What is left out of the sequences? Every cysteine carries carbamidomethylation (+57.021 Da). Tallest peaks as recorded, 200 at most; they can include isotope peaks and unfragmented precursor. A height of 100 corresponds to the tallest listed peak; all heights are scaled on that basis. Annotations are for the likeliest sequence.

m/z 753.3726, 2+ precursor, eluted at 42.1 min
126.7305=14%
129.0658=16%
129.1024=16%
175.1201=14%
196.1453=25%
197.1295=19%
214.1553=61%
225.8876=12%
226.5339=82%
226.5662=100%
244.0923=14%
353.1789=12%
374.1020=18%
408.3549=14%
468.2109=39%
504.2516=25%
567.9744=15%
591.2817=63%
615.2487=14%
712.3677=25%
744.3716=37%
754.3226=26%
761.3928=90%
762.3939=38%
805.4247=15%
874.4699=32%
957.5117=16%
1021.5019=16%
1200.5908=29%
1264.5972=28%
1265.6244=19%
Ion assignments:
- 761.3928: y7
- 591.2817: y5
- 214.1553: a2
- 468.2109: b4-NH3
- 762.3939: y7 M+1
- 744.3716: p-H2O++
- 874.4699: y8
- 1200.5908: y11-CH4SO
- 1264.5972: y11
- 504.2516: y4
- 957.5117: y9-CH4SO
- 1021.5019: y9
- 244.0923: int. QD
- 615.2487: b5-NH3
- 175.1201: y1
- 353.1789: b3-NH3
Candidate: QIQDM[Oxidation]LGLSSQNR
Reliability: secure, 99%
Modifications: oxidation on M5
Calculated monoisotopic mass: 1504.7304 Da
Mass error: +0.2 ppm
Share of listed intensity explained: 56%
Bonds covered: 7 of 12
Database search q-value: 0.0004
Observed mass: 1504.731 Da
Residues the ladder does not order: Q1-I2, Q3-D4, G7-L8, S10-N12

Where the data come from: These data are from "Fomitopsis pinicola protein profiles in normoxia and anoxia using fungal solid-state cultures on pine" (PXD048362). This sample is of Fomitopsis pinicola origin. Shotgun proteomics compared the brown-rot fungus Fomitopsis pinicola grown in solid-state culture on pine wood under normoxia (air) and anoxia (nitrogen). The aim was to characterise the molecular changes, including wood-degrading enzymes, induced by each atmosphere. Digestion: trypsin. Acquisition was done on Orbitrap Exploris 480.